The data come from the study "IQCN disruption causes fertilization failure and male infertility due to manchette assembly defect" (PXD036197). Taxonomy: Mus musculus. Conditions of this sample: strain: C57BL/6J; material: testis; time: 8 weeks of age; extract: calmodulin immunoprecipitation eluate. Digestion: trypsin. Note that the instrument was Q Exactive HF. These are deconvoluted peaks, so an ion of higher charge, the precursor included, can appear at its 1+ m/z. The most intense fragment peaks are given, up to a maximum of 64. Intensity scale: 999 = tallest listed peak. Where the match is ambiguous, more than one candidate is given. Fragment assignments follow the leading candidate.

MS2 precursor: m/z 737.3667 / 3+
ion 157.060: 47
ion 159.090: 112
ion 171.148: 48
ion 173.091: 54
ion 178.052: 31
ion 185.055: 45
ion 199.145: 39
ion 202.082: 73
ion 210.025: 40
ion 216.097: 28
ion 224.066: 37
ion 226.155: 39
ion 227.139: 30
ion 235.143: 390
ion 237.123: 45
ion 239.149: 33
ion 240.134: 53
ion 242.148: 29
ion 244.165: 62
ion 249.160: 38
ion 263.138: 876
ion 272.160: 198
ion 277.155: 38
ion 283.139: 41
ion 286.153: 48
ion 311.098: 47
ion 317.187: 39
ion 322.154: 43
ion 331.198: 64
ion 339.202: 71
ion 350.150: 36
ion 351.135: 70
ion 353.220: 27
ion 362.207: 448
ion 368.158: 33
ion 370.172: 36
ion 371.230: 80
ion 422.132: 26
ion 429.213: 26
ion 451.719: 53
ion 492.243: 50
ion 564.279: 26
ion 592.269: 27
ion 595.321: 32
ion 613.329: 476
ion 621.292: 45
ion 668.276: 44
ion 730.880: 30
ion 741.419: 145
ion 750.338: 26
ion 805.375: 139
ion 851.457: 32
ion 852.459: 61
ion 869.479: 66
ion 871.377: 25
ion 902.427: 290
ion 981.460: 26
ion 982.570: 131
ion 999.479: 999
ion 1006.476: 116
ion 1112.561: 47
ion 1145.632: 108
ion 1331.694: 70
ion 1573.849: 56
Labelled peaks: 159.09 imm. W; 185.06 b2-NH3; 202.08 b2; 226.16 y2-H2O; 227.14 y2-NH3; 244.17 y2; 283.14 internal PGQ; 331.20 y3; 362.21 y7-H2O^2; 370.17 internal PGQS; 429.21 internal LEW; 492.24 internal NTYL; 595.32 y6-H2O; 613.33 y6; 730.88 y12^2; 741.42 y7; 750.34 b7; 851.46 y8-H2O; 852.46 y8-NH3; 869.48 y8; 982.57 y9; 1145.63 y10; 1331.69 y11; 1573.85 y13
Match: SNGNTYLEWYLQKPGQSPK
P(correct): 99%
Not ruled out: nothing close
PTMs: none
Elemental formula: C100H148N26O31
Theoretical neutral mass: 2209.0804 Da
Precursor error: -1.0 ppm
Intensity explained: 34%
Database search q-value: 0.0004
Termini: one end was not made by the enzyme
Residues the ladder does not order: S1-N2, G3-Y6, P14-Q16, P18-K19